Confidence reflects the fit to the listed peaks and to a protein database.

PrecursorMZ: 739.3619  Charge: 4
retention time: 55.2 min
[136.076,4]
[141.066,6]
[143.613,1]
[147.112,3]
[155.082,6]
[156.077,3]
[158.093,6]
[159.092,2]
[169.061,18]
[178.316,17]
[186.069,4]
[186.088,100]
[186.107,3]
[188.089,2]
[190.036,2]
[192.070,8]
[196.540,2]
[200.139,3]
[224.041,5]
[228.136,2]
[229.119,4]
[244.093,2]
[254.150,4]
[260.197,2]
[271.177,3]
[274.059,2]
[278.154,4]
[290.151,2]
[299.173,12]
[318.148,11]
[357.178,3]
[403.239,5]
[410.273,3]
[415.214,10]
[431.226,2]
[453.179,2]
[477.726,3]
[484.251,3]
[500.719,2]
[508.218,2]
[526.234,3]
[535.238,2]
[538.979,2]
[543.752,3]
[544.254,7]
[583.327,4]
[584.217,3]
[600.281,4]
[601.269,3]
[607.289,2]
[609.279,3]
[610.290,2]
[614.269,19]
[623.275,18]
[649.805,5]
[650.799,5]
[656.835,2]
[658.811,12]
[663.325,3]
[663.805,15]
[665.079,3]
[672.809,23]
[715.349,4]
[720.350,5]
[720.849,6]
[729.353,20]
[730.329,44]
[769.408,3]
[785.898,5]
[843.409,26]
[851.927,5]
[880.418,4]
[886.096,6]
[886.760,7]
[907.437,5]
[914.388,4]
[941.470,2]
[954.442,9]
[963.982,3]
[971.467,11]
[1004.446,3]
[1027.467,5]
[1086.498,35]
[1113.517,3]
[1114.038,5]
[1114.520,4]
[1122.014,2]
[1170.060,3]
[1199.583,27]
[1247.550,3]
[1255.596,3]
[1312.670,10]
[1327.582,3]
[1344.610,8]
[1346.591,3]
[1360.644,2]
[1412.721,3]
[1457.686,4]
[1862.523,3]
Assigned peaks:
| m/z | ion |
|---|---|
| 136.08 | imm(Y) |
| 147.11 | y1+ |
| 155.08 | PG internal |
| 158.09 | a2+ |
| 169.06 | b2-NH3+ |
| 186.09 | b2+ |
| 200.14 | NL-CO internal |
| 228.14 | NL internal |
| 229.12 | LD internal |
| 244.09 | DQ internal |
| 271.18 | a3+ |
| 278.15 | y2+ |
| 299.17 | b3+ |
| 318.15 | PGY internal |
| 357.18 | LDQ internal |
| 415.21 | y3+ |
| 477.73 | y8-NH3++ |
| 535.24 | y9-NH3++ |
| 543.75 | y9++ |
| 544.25 | y4+ |
| 600.28 | y10++ |
| 649.81 | b12++ |
| 656.84 | y11++ |
| 730.33 | y6+ |
| 843.41 | y7+ |
| 886.10 | y24+++ |
| 954.44 | y8-NH3+ |
| 971.47 | y8+ |
| 1086.50 | y9+ |
| 1113.52 | y20++ |
| 1170.06 | y21++ |
| 1199.58 | y10+ |
| 1312.67 | y11+ |
Match: ANLPGYLGNC(pam)HSSGTVILDQLGEEHMK, 99%
Modified residues: propionamide on C10
Chemical formula: C126H200N36O42S2
Calculated monoisotopic mass: 2953.4062 Da
Precursor mass error: +4.1 ppm
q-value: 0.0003

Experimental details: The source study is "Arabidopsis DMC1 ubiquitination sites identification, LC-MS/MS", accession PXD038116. Experimental condition: organism: Arabidopsis thaliana; material: recombinant DMC1 protein purified from Escherichia coli; treatment: in vitro ubiquitination assay. The proteins had been digested by trypsin. Mass spectrometer: Orbitrap Fusion Lumos.